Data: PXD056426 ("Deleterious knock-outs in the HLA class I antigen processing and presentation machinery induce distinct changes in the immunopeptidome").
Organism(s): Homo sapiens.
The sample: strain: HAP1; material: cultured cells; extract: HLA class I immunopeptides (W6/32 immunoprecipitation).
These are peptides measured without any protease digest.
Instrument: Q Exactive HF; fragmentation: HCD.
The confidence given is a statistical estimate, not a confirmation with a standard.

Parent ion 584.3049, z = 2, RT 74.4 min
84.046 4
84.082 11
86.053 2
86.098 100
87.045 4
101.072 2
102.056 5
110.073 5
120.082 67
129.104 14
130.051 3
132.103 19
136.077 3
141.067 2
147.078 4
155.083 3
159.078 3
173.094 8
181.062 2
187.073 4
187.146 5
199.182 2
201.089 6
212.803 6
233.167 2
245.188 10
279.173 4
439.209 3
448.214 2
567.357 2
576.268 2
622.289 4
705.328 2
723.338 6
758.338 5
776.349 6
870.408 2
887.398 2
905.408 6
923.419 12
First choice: AETKDSGSFLL (high, 90%)
Modifications: none
Formula: C51H82N12O19
Precursor mass error: +11.4 ppm
Share of listed intensity explained: 73%
Source protein: Divergent protein kinase domain 2A (DIPK2A, Q8NDZ4)
Organism: Homo sapiens
Precursor neutral mass: 1166.595 Da
Order not shown by the fragments: A1-E2, T3-S8
Annotated peaks: y1 132.103, y2 245.188, b2 201.089, b8 776.349, b9 923.419, b8-H2O 758.338, b9-H2O 905.408, a2 173.094, imm E-H2O 84.046, imm K-NH3 84.082, imm L/I 86.098, imm E 102.056, imm F 120.082